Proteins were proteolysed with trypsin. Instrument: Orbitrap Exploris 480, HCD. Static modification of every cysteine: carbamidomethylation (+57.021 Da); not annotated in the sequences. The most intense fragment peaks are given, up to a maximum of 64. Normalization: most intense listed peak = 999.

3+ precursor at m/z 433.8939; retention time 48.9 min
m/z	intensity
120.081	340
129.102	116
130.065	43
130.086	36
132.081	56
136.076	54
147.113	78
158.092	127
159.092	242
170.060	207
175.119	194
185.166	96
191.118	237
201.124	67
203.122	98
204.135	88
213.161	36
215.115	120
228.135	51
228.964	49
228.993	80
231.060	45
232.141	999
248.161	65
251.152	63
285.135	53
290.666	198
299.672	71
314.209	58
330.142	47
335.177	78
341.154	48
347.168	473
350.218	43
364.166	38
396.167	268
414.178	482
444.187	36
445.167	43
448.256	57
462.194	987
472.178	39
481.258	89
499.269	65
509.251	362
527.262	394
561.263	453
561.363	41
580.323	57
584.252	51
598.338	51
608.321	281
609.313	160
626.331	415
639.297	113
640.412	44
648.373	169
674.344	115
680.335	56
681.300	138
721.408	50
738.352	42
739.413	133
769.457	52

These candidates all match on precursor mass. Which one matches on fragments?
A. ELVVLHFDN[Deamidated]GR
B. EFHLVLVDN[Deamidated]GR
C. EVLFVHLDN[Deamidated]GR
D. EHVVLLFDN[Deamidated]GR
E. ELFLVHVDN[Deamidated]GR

B, EFHLVLVDN[Deamidated]GR.

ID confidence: 99%
Marked peaks:
  175.119 y1
  232.141 y2
  347.168 y3
  462.194 y4
  561.263 y5
  674.344 y6
  414.178 b3
  527.262 b4
  626.331 b5
  739.413 b6
  158.092 y1-17
  215.115 y2-17
  330.142 y3-17
  444.187 y4-18
  445.167 y4-17
  396.167 b3-18
  509.251 b4-18
  608.321 b5-18
  721.408 b6-18
  499.269 a4
  598.338 a5
  185.166 internal-LV-28
  213.161 internal-LV
  231.060 internal-DN[Deamidated]
  251.152 internal-HL
  285.135 internal-FH
  350.218 internal-HLV
  120.081 immonium F